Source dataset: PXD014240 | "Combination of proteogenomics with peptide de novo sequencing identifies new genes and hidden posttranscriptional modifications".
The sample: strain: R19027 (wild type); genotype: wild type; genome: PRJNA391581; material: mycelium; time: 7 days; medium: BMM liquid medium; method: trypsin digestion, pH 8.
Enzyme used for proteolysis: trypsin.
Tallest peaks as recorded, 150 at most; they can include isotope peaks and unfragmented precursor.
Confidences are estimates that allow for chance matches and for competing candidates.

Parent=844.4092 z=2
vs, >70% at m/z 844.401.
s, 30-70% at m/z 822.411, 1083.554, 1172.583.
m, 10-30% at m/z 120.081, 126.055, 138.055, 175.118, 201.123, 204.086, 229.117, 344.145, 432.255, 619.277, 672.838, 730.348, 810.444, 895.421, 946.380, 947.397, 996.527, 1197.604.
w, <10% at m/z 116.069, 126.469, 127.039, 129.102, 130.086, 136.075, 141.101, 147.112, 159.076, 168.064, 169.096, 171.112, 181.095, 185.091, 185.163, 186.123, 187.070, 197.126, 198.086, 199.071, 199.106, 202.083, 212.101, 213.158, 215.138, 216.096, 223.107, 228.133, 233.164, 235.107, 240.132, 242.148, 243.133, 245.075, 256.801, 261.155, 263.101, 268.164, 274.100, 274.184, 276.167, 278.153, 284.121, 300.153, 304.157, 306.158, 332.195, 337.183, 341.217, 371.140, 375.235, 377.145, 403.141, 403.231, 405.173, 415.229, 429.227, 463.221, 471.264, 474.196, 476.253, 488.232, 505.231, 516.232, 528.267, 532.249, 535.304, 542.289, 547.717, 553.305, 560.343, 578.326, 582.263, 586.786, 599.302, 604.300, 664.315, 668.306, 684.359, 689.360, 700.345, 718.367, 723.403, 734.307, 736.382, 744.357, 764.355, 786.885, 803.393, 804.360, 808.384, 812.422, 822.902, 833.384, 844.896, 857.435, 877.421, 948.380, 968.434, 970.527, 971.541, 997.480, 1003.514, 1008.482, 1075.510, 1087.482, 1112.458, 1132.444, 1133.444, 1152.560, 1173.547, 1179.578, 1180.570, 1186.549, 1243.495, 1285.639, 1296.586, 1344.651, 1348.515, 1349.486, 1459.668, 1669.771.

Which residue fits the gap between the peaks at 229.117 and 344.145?
The gap amounts to 115.028; the matching residue is aspartate (D) at residue mass 115.027.

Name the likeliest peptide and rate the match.
DLDFNSWSYKGTVR (99%)

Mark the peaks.
120.08  immonium F
136.08  immonium Y
159.08  int. GT
175.12  y1
186.12  int. KG
201.12  a2
202.08  int. NS
229.12  b2
235.11  int. DF-CO
263.10  int. DF
274.18  y2
344.15  b3
375.24  y3
377.15  int. DFN
415.23  y4-NH3
432.26  y4
542.29  y9++
560.34  y5
599.30  y10++
664.32  y11-NH3++
672.84  y11++
723.40  y6
730.35  y12++
786.89  y13++
810.44  y7
844.40  precursor++
844.90  precursor++ 13C
947.40  b8-H2O
948.38  b8-NH3
996.53  y8
1083.55  y9
1179.58  y10-H2O
1180.57  y10-NH3
1197.60  y10
1344.65  y11
1459.67  y12

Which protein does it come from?
Leukotriene A-4 hydrolase homolog (SMACR_09169, A0A8S9A0X3), residues 160 to 173.

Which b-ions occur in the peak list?
b2 and b3.

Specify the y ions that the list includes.
y1, y2, y3, y4, y5, y6, y7, y8, y9, y10, y11, y12 and y13.